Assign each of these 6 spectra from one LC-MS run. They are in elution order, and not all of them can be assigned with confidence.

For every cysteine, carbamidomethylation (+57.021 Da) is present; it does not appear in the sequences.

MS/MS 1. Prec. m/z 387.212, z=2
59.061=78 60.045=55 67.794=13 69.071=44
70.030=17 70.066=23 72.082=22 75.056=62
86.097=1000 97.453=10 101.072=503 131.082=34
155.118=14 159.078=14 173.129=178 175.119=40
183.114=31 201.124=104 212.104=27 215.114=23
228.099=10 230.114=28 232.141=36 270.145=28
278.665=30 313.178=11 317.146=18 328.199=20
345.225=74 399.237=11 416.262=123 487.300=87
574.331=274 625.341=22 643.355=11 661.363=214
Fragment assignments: no assignments
Suggested sequence: unknown

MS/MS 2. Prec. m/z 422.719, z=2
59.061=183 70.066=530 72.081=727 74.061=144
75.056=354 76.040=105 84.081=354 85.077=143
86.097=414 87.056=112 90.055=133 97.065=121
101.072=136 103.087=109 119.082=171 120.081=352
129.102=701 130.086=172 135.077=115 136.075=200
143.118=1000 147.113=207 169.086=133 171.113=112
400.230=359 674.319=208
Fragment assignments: no assignments
Suggested sequence: none found

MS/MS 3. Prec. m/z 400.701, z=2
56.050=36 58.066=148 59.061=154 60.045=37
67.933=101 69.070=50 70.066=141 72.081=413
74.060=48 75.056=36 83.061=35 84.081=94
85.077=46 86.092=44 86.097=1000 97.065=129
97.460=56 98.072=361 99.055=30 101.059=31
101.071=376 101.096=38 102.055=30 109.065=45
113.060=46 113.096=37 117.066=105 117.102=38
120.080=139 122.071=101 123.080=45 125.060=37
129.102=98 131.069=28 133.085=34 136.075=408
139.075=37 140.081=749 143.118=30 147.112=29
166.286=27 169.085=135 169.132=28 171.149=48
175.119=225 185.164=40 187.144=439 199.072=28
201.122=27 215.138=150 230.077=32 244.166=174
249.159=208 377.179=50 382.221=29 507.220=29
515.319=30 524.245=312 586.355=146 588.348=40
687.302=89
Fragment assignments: no assignments
Suggested sequence: not identified

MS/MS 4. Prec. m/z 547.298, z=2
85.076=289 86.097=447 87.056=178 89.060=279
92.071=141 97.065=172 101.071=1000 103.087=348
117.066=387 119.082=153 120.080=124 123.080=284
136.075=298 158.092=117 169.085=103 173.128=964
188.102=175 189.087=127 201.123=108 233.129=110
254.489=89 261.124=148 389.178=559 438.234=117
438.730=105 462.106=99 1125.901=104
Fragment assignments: no assignments
Suggested sequence: unidentified

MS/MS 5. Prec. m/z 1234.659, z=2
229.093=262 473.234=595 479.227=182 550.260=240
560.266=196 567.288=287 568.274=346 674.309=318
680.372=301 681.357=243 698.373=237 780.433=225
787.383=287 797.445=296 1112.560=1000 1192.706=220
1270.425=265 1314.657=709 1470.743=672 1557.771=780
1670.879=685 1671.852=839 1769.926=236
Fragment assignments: no assignments
Suggested sequence: unassigned

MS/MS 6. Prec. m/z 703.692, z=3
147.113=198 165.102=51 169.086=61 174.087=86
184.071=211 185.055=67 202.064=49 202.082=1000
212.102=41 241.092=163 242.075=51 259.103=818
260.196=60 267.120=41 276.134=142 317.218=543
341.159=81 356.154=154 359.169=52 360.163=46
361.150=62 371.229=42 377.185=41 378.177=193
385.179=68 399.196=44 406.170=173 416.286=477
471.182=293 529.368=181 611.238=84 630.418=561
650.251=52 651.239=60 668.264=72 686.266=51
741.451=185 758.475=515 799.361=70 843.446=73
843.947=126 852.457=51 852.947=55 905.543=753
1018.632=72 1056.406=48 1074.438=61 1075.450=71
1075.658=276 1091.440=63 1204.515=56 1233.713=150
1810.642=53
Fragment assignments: no assignments
Suggested sequence: none found

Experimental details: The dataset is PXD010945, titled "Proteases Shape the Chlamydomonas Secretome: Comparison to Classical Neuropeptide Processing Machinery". Sample origin: Chlamydomonas reinhardtii. Experimental condition: material: soluble secretome of mating gametes; extract: SDS-PAGE gel slice, tryptic digest. Peptides were produced with trypsin as the protease. The experiment used Orbitrap Fusion as its mass spectrometer.